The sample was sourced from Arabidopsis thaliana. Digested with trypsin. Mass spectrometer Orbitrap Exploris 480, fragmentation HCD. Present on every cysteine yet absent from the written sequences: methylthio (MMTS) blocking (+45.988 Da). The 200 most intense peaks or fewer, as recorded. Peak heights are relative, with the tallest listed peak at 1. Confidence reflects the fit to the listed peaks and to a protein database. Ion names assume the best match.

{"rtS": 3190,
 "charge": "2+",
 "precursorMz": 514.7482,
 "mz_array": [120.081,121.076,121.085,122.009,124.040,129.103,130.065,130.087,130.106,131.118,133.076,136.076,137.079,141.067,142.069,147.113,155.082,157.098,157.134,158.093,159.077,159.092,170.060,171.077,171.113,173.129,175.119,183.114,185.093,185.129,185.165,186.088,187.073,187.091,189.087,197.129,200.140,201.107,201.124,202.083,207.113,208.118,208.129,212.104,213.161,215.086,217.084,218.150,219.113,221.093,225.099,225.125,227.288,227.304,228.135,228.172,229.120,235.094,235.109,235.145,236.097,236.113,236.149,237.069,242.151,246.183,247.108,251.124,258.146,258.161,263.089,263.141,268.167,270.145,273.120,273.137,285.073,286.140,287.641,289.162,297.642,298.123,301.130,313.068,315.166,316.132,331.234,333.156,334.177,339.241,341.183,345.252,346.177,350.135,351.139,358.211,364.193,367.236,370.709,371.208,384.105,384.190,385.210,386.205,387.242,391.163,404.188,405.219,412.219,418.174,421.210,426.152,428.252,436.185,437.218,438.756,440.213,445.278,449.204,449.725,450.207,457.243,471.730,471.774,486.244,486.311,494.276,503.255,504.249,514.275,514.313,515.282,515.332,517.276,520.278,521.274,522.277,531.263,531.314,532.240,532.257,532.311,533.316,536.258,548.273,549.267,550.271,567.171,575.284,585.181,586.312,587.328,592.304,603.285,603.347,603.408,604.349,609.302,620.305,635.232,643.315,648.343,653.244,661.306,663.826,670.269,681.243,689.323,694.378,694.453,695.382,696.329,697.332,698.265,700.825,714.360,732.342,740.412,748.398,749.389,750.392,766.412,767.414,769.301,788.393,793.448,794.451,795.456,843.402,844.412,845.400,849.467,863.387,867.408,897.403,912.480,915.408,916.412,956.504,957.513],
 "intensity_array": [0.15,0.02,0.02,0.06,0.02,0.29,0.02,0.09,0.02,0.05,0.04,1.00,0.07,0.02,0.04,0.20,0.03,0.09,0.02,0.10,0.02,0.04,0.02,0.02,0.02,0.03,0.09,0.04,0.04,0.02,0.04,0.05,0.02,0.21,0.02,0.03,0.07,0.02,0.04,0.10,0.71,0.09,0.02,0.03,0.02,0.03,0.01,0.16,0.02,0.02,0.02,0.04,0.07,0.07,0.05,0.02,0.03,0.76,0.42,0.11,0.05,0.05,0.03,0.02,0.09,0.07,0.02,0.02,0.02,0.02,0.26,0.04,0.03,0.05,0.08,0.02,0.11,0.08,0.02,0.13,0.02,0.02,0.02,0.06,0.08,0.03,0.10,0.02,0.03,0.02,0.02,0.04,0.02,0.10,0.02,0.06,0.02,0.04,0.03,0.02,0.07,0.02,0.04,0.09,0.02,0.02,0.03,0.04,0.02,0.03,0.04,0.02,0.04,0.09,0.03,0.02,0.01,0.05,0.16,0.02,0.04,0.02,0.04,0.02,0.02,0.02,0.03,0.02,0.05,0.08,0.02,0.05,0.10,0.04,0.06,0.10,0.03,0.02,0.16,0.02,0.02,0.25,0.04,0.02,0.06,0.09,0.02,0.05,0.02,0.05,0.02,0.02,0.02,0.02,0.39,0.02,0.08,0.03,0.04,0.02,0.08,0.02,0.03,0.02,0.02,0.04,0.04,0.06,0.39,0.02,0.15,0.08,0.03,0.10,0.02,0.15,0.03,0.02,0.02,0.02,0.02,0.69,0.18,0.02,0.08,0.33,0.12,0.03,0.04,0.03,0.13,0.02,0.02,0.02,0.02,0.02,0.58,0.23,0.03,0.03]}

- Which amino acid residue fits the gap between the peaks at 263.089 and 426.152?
  Gap of 163.063 observed, consistent with residue mass 163.063 for tyrosine (Y).

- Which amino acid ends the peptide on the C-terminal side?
  Lysine [K].

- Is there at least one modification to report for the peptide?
  None to report.

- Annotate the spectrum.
  147.113: y1 +K; 218.150: y2 +A; 331.234: y3 +I; 445.278: y4 +N; 532.311: y5 +S; 603.347: y6 +A; 766.412: y7 +Y; 915.408: y8 +C; 263.089: b2 +IC; 426.152: b3 +Y; 698.265: b6 +ASN; 129.103: y1-H2O; 130.087: y1-NH3; 200.140: y2-H2O; 201.124: y2-NH3; 428.252: y4-NH3; 258.146: y5-NH3(2+); 748.398: y7-H2O; 749.389: y7-NH3; 897.403: y8-H2O; 449.204: y8-H2O(2+); 681.243: b6-NH3; 235.094: a2; 670.269: a6; 141.067: internal-AS-H2O; 157.134: internal-IA-CO; 159.077: internal-AS; 185.129: internal-IA; 202.083: internal-SN; 207.113: internal-YA-CO; 228.135: internal-NI; 235.109: internal-YA; 273.120: internal-ASN; 285.073: internal-CY-CO; 313.068: internal-CY; 315.166: internal-SNI; 384.105: internal-CYA; 386.205: internal-ASNI; 436.185: internal-YASN; 136.076: Imm-Y; 130.106: y1-H2O 13C; 137.079: Imm-Y 13C; 208.118: internal-YA-CO 13C; 236.097: a2 13C; 236.113: internal-YA 13C; 533.316: y5 13C; 604.349: y6 13C; 750.392: y7-NH3 13C; 767.414: y7 13C; 916.412: y8 13C

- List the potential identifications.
  1. ICYASNIAK 99%

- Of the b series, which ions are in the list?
  b2, b3 and b6.

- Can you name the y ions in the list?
  y1, y2, y3, y4, y5, y6, y7 and y8.